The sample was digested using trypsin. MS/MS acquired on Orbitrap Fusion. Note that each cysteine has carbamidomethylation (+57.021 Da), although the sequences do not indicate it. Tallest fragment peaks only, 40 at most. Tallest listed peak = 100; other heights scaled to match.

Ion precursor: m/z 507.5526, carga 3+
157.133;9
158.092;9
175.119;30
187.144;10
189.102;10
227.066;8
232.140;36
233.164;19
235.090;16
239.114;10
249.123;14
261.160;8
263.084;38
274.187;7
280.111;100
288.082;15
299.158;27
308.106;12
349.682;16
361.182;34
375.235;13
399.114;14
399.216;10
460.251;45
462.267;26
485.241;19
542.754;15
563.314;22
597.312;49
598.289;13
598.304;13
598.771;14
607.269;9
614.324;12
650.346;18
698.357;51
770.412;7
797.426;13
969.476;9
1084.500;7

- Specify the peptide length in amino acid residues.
  The peptide is 13 residues long.

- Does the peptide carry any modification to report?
  No modification to report.

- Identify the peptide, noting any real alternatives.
  CFEDGDVTHVEGR [99%]

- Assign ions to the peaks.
  a2: 280.111
y6: 698.357
y5: 597.312
y4: 460.251
y2: 232.140
y3: 361.182
y1: 175.119
y5^2: 299.158
y9^2: 485.241
y6^2: 349.682
y10^2: 542.754
internal DGD: 288.082
y7: 797.426
b2: 308.106
y7^2: 399.216
internal TH: 239.114
y9: 969.476
y11^2: 607.269
y1-NH3: 158.092
y10: 1084.500
Probably co-isolated: IFTLHADHEQNASTSTVR, charge 4, m/z 507.50; its peaks: b2 261.160, y2 274.187, y3 375.235, y4 462.267, y5 563.314, y6 650.346